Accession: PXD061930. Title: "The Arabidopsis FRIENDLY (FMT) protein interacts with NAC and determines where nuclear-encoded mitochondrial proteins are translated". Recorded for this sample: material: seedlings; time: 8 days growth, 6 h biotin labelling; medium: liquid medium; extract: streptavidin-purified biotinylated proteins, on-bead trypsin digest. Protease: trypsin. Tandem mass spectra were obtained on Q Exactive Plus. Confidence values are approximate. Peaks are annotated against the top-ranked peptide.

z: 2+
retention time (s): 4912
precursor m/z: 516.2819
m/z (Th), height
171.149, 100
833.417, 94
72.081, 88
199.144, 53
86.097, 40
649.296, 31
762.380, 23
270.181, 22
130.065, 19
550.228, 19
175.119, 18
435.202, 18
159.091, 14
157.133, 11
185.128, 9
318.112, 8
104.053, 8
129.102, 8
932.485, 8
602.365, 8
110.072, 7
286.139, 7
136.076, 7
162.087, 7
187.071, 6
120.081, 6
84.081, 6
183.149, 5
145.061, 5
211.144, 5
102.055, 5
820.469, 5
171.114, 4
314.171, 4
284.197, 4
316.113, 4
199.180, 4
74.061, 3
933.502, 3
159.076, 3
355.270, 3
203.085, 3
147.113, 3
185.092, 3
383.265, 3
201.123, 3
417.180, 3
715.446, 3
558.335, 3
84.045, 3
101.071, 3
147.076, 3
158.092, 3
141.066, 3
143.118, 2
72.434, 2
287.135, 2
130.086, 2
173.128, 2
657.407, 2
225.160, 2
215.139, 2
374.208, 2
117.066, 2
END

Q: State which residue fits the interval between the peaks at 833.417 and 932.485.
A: They sit 99.068 apart, and that matches valine (V) (residue mass 99.068).

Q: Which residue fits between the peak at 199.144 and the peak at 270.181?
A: The distance between the peaks is 71.037, which fits the residue mass of alanine (A), 71.037.

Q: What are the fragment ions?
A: 175.12 is y1 | 435.20 is y3 | 550.23 is y4 | 649.30 is y5 | 762.38 is y6 | 833.42 is y7 | 932.49 is y8 | 199.14 is b2 | 270.18 is b3 | 383.27 is b4 | 158.09 is y1-NH3 | 287.14 is y2-NH3 | 171.15 is a2 | 355.27 is a4 | 143.12 is internal VA-CO | 157.13 is internal AL-CO | 171.11 is internal VA | 185.13 is internal AL | 284.20 is internal VAL | 72.08 is imm(V) | 84.05 is imm(E-H2O) | 86.10 is imm(L/I) | 102.06 is imm(E) | 104.05 is imm(M)

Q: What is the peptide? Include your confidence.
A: {"VVALVDMER": 0.99}

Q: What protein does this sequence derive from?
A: Dynamin-2A (DRP2A, Q9SE83), residues 479 to 487 (not unique: other genes encoding it, 7).

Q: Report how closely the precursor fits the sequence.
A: That is an error of +1.1 ppm, since the calculated m/z is 516.2813.